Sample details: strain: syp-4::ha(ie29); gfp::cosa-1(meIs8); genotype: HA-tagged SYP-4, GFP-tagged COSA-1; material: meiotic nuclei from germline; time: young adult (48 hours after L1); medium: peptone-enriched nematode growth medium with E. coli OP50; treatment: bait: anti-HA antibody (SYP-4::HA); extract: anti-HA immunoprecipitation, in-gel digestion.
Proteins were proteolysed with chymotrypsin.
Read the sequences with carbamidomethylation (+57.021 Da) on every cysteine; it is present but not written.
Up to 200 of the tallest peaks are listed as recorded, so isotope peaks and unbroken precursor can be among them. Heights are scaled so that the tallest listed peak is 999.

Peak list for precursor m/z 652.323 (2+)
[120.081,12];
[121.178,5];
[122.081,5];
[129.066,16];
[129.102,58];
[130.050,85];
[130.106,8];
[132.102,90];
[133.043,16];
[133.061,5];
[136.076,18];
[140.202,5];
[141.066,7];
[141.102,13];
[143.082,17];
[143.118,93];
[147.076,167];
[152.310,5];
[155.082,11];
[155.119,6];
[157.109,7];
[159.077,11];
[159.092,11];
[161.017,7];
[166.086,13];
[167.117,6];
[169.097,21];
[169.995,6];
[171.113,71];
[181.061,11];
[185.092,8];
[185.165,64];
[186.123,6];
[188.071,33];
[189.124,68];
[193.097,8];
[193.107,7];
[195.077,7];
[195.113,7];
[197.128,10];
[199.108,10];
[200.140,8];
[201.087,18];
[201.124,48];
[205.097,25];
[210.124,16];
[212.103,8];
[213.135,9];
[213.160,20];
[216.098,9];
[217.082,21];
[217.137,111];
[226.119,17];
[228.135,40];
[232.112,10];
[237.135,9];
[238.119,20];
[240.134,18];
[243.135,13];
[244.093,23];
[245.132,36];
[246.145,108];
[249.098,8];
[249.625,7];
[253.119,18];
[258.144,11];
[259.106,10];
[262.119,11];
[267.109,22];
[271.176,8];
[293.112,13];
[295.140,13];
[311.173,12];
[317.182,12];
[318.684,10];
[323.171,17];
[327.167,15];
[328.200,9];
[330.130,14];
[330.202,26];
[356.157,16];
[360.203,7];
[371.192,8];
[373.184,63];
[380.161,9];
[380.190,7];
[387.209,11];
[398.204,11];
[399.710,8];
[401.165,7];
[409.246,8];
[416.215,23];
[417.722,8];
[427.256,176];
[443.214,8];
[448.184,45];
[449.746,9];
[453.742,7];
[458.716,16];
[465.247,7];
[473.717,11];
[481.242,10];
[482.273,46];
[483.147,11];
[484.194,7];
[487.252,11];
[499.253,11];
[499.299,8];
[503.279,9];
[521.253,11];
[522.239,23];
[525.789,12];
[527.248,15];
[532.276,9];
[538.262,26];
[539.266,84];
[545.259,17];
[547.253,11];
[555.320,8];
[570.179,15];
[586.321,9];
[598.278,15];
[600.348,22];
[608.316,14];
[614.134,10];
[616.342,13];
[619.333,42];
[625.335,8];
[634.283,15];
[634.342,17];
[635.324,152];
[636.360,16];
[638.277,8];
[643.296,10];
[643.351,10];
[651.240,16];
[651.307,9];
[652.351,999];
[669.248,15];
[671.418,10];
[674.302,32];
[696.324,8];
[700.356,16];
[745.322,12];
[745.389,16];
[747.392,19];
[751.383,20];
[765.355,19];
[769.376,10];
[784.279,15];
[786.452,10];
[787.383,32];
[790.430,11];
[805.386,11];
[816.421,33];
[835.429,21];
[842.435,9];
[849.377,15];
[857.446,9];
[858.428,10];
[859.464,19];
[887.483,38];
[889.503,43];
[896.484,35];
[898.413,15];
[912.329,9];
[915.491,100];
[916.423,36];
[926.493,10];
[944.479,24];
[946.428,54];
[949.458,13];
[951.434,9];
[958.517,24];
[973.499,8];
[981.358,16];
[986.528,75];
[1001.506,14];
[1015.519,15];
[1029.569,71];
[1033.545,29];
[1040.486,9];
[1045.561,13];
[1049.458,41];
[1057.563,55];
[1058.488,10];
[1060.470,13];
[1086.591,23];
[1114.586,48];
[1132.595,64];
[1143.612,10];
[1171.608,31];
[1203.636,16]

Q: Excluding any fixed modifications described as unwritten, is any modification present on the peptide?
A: No modification to report.

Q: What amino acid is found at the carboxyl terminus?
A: Glutamine (Q)

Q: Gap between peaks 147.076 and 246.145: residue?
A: The observed gap, 99.069, agrees with the residue mass of valine (V), 99.068.

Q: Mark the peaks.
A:
  129.066 y1-H2O
  130.050 y1-NH3
  147.076 y1
  217.082 b2
  228.135 y2-H2O
  246.145 y2
  317.182 y3
  327.167 b3-H2O
  371.192 y4-NH3
  398.204 b4-H2O
  416.215 b4
  458.716 b8 2+
  499.253 y5-H2O
  527.248 b5-H2O
  545.259 b5
  674.302 b6
  769.376 b7-H2O
  787.383 b7
  898.413 b8-H2O
  916.423 b8
  1040.486 b10-H2O
  1058.488 b10

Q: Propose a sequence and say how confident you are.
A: DTKAEELEAAVQ
Est. probability: 99%
Other contenders: none found